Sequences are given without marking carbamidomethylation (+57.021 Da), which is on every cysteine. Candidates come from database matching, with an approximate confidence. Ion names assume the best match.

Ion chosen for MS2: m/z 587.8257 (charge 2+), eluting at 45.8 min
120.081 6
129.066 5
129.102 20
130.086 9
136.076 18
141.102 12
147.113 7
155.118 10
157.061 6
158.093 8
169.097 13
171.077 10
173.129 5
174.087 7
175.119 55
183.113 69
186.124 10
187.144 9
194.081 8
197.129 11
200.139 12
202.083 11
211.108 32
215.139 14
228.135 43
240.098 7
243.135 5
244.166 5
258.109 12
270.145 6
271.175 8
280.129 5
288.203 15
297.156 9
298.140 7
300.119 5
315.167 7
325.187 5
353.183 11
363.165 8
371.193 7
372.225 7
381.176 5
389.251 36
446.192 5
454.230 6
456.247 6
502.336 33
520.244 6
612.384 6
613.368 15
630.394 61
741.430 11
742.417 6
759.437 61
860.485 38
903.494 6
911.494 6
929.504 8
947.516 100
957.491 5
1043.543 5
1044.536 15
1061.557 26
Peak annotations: 175.12 (y1), 288.20 (y2), 389.25 (y3), 502.34 (y4), 630.39 (y5), 759.44 (y6), 860.49 (y7), 947.52 (y8), 1061.56 (y9), 228.14 (b2), 315.17 (b3), 158.09 (y1-NH3), 271.18 (y2-NH3), 372.23 (y3-NH3), 612.38 (y5-H2O), 613.37 (y5-NH3), 741.43 (y6-H2O), 742.42 (y6-NH3), 929.50 (y8-H2O), 1043.54 (y9-H2O), 1044.54 (y9-NH3), 211.11 (b2-NH3), 297.16 (b3-H2O), 298.14 (b3-NH3), 200.14 (a2), 174.09 (int. NS-CO), 187.14 (int. LT-CO), 197.13 (int. LT-H2O), 202.08 (int. NS), 215.14 (int. LT), 240.10 (int. EQ-H2O), 258.11 (int. EQ), 353.18 (int. EQL-H2O), 371.19 (int. EQL), 446.19 (int. STEQ)
Peptide candidates:
1) LNSTEQLTLR 99%
Theoretical neutral mass: 1173.6354 Da; Bonds covered: 9 of 9; Protein match: Conserved domain protein (TDE_2566, Q73JZ9); Organism: Treponema denticola; Stretches of unproven order: none

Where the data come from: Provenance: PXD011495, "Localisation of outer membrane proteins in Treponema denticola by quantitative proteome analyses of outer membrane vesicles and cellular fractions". Biological source: Treponema denticola ATCC 35405. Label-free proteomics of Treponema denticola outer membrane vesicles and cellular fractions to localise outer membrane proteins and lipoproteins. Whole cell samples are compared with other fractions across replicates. The sample: strain: ATCC 35405. The peptides result from digestion with trypsin. The instrument was Q Exactive, and the fragmentation method was HCD.